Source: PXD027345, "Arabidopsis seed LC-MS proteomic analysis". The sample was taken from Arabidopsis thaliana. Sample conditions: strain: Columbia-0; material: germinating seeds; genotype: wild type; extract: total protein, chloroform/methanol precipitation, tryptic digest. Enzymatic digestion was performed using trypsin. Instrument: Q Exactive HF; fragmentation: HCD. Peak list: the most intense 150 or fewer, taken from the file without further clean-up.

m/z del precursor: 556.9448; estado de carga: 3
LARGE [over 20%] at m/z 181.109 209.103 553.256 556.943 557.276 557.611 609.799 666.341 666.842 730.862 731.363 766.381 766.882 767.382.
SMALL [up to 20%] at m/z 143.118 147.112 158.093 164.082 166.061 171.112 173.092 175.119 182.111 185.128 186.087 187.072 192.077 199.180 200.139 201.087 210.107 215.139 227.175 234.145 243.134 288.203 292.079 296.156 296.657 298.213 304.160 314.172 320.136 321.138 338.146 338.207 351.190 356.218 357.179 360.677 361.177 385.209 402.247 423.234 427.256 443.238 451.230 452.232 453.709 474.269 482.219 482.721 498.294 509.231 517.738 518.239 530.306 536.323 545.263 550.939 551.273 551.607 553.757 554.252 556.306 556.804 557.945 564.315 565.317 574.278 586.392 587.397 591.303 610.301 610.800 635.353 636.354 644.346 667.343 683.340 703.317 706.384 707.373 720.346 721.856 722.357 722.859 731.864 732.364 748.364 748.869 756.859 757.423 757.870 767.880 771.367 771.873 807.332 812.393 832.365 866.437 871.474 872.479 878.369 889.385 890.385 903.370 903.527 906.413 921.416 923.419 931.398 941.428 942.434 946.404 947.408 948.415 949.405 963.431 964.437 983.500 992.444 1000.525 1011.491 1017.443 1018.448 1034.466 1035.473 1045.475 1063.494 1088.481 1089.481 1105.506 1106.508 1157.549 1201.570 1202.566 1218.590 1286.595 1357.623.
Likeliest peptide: HAELLAAGGEEMRER (0.99)
Elemental formula: C68H113N23O24S
Calculated monoisotopic mass: 1667.8050 Da
Matched intensity: 88%
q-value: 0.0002
Neutral mass: 1667.813 Da
Peak annotations:
  158.093 y1-NH3+
  173.092 internal AE-CO
  175.119 y1+
  181.109 a2+
  182.111 a2+ iso1
  185.128 internal LA
  186.087 internal AGG
  187.072 internal GE
  199.180 internal LL-CO
  201.087 internal AE
  209.103 b2+
  210.107 b2+ iso1
  227.175 internal LL
  296.156 y4++
  296.657 y4++ iso1
  298.213 internal LLA
  304.160 y2+
  314.172 internal AEL
  320.136 b3-H2O+
  321.138 b3-H2O+ iso1
  338.146 b3+
  338.207 internal ELL-H2O
  356.218 internal ELL
  360.677 y5++
  361.177 y5++ iso1
  423.234 a4+
  427.256 internal AELL
  443.238 y3-NH3+
  451.230 b4+
  452.232 b4+ iso1
  453.709 y7++
  482.219 y8++
  482.721 y8++ iso1
  517.738 y9++
  518.239 y9++ iso1
  536.323 a5+
  550.939 precursor-H2O+++
  551.273 precursor-H2O+++ iso1
  551.607 precursor-H2O+++ iso2
  553.256 y10++
  553.757 y10++ iso1
  556.943 precursor+++
  557.276 precursor+++ iso1
  557.611 precursor+++ iso2
  557.945 precursor+++ iso3
  564.315 b5+
  565.317 b5+ iso1
  574.278 y4-NH3+
  591.303 y4+
  609.799 y11++
  610.301 y11++ iso1
  610.800 y11++ iso2
  635.353 b6+
  636.354 b6+ iso1
  666.341 y12++
  666.842 y12++ iso1
  667.343 y12++ iso2
  683.340 b13++
  703.317 y5-NH3+
  706.384 b7+
  720.346 y5+
  721.856 y13-H2O++
  722.357 y13-H2O++ iso1
  722.859 y13-H2O++ iso2
  730.862 y13++
  731.363 y13++ iso1
  731.864 y13++ iso2
  732.364 y13++ iso3
  757.870 y14-NH3++
  766.381 y14++
  766.882 y14++ iso1
  767.382 y14++ iso2
  767.880 y14++ iso3
  832.365 y6-NH3+
  889.385 y7-NH3+
  890.385 y7-NH3+ iso1
  906.413 y7+
  946.404 y8-NH3+
  947.408 y8-NH3+ iso1
  948.415 y8-NH3+ iso2
  963.431 y8+
  964.437 y8+ iso1
  1017.443 y9-NH3+
  1018.448 y9-NH3+ iso1
  1034.466 y9+
  1035.473 y9+ iso1
  1088.481 y10-NH3+
  1089.481 y10-NH3+ iso1
  1105.506 y10+
  1106.508 y10+ iso1
  1201.570 y11-NH3+
  1202.566 y11-NH3+ iso1
  1218.590 y11+
Probable second peptide in the scan: IENLNQNIR (2+), giving b2+ 243.134, y2+ 288.203, b3+ 357.179, y3+ 402.247, y4+ 530.306, y5+ 644.346, y7+ 871.474